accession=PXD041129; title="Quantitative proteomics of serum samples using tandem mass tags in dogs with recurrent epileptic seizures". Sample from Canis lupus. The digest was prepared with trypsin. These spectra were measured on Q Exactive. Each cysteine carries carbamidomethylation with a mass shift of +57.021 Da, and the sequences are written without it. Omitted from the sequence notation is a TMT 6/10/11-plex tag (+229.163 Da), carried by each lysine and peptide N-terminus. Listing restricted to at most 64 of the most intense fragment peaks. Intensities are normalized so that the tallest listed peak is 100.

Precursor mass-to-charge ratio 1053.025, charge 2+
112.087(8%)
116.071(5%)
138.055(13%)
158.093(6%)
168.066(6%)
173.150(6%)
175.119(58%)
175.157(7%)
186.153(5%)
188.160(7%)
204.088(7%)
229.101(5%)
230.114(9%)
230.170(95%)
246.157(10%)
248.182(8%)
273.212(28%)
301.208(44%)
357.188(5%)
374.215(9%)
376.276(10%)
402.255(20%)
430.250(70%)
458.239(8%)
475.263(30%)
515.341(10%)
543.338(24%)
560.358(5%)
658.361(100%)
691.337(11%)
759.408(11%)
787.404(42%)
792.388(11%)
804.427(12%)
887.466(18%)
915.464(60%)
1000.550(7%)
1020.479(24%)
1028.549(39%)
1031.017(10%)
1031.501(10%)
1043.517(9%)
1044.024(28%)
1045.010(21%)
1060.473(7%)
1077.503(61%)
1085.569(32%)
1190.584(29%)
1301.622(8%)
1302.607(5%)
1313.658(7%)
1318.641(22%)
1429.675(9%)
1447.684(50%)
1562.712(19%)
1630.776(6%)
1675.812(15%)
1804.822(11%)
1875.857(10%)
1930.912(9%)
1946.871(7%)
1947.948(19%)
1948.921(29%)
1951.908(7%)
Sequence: AELDEQLGPMTSETQAR 99%
PTMs: only the fixed ones; Formula: C84[13C]4H146N23[15N]O33S; Explained intensity: 81%; Cleavages seen: 14 of 16; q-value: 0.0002
Ions assigned:
| m/z | ion |
|---|---|
| 112.087 | immonium R-NH3 |
| 158.093 | y1-NH3 |
| 175.119 | y1 |
| 229.101 | int(PM) |
| 230.114 | int(TQ) |
| 230.170 | intact tag |
| 246.157 | y2 |
| 273.212 | a1 |
| 301.208 | b1 |
| 357.188 | y3-NH3 |
| 374.215 | y3 |
| 402.255 | a2 |
| 430.250 | b2 |
| 458.239 | y4-NH3 |
| 475.263 | y4 |
| 515.341 | a3 |
| 543.338 | b3 |
| 658.361 | b4 |
| 691.337 | y6 |
| 759.408 | a5 |
| 787.404 | b5 |
| 792.388 | y7 |
| 887.466 | a6 |
| 915.464 | b6 |
| 1000.550 | a7 |
| 1020.479 | y9 |
| 1028.549 | b7 |
| 1044.024 | prec-H2O++ |
| 1060.473 | y10-NH3 |
| 1077.503 | y10 |
| 1085.569 | b8 |
| 1190.584 | y11 |
| 1301.622 | y12-NH3 |
| 1313.658 | b10 |
| 1318.641 | y12 |
| 1429.675 | y13-H2O |
| 1447.684 | y13 |
| 1562.712 | y14 |
| 1630.776 | b13 |
| 1930.912 | b16 |